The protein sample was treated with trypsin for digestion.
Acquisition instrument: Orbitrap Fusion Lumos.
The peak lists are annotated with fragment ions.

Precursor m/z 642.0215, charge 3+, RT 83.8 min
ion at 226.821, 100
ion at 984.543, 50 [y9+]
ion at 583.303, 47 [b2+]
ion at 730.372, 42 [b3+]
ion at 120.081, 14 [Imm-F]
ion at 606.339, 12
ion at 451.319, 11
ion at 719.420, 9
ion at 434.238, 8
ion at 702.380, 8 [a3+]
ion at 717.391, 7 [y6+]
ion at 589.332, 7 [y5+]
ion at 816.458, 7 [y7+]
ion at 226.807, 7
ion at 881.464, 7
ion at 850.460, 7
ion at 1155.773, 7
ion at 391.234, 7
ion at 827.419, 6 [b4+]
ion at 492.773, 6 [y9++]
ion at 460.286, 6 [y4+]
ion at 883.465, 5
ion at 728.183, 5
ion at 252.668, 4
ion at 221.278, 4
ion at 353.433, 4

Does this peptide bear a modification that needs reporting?
Modified: yes (a TMTpro tag on the N-terminus).

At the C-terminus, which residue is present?
Arginine (R)

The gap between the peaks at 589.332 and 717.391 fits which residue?
The observed gap, 128.059, agrees with the residue mass of glutamine (Q), 128.059.

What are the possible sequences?
  (tmtpro)-YDFPIPAVQEATLR | 0.99

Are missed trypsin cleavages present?
Missed cleavages: none.